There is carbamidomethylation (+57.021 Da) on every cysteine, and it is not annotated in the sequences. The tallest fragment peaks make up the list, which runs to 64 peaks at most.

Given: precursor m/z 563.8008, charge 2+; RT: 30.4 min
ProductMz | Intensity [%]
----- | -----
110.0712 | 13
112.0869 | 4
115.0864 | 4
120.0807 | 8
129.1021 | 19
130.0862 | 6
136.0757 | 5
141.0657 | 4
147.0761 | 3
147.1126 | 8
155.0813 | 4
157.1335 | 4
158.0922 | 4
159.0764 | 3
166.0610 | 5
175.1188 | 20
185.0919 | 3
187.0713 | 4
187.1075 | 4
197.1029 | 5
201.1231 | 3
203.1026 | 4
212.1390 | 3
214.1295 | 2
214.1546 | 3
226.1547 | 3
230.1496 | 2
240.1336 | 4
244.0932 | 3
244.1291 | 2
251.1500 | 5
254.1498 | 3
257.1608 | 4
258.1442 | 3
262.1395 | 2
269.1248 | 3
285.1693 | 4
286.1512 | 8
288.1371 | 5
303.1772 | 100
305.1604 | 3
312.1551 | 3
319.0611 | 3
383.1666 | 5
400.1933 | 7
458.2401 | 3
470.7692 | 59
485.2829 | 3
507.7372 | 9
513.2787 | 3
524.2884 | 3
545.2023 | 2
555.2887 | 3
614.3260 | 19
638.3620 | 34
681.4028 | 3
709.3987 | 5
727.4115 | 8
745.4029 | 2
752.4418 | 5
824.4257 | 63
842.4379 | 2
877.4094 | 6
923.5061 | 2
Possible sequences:
#1 ADGRLPVDQR, probability 0.99
Modified residues: none; Precursor mass error: -1.8 ppm; Share of listed intensity explained: 61%; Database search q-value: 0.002; Measured neutral mass: 1125.587 Da; Specificity: one end was not made by the enzyme
Marked peaks: 112.09 is imm(R-NH3) | 158.09 is y1-NH3 | 159.08 is a2 | 175.12 is y1 | 187.07 is b2 | 214.13 is internal GR | 244.09 is b3 | 285.17 is y2-H2O | 286.15 is y2-NH3 | 303.18 is y2 | 312.16 is internal PVD | 383.17 is b4-NH3 | 400.19 is b4 | 470.77 is y8++ | 485.28 is a5 | 513.28 is b5 | 555.29 is precursor-NH3++ | 614.33 is y5 | 681.40 is a7 | 709.40 is b7 | 727.41 is y6 | 824.43 is b8 | 923.51 is y8-NH3

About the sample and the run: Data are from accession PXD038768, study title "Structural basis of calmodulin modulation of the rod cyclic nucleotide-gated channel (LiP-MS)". The biological material was derived from Bos taurus. The sample: material: rod outer segment membranes. The digestion used trypsin. Instrument = Orbitrap Exploris 480; fragmentation = HCD.